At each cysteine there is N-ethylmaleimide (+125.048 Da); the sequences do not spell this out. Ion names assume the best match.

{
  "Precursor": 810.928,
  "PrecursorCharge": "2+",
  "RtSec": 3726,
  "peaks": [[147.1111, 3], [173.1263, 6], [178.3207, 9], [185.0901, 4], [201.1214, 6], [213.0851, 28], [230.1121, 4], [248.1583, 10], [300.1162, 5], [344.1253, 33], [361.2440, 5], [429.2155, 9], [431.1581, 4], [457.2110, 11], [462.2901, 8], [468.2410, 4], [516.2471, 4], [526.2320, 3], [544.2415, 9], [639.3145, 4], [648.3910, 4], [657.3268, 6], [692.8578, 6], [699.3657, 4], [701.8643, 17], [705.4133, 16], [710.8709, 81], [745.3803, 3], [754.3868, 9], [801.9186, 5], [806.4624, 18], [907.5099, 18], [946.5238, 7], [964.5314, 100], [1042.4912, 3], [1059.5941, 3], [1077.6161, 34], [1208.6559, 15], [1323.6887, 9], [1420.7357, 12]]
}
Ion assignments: y10 964.5314, y14(2+) 710.8709, y11 1077.6161, int PDM 344.1253, int PD 213.0851, y9 907.5099, y8 806.4624, y14-H2O(2+) 701.8643, y7 705.4133, y12 1208.6559, y14 1420.7357, int PDML 457.2110, y2 248.1583, b5 544.2415, y13 1323.6887, y15(2+) 754.3868, y4 462.2901, y10-H2O 946.5238, a2 173.1263, b2 201.1214, b6 657.3268, prec-H2O(2+) 801.9186, y3 361.2440, int SPD 300.1162, a5 516.2471, int SPDM 431.1581, b6-H2O 639.3145, int SP 185.0901, y6 648.3910, y15-H2O(2+) 745.3803, y1 147.1111, b5-H2O 526.2320, b11-H2O 1042.4912, y11-H2O 1059.5941
Possible peptides:
#1 LSPDMLGTTGSVTITK [0.99]
Mods: none; Chemical formula: C69H121N17O25S; Calculated mass: 1619.8440 Da; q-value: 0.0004; Neutral mass: 1619.841 Da

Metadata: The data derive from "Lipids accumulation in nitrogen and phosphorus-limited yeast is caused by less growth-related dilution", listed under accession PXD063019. Species listed for the study: Yarrowia lipolytica and Rhodotorula toruloides. Recorded for this sample: strain: IFO0880; material: cells; method: label-free data-dependent acquisition, Orbitrap Fusion Lumos. Digest: trypsin. Peptides were fragmented with HCD.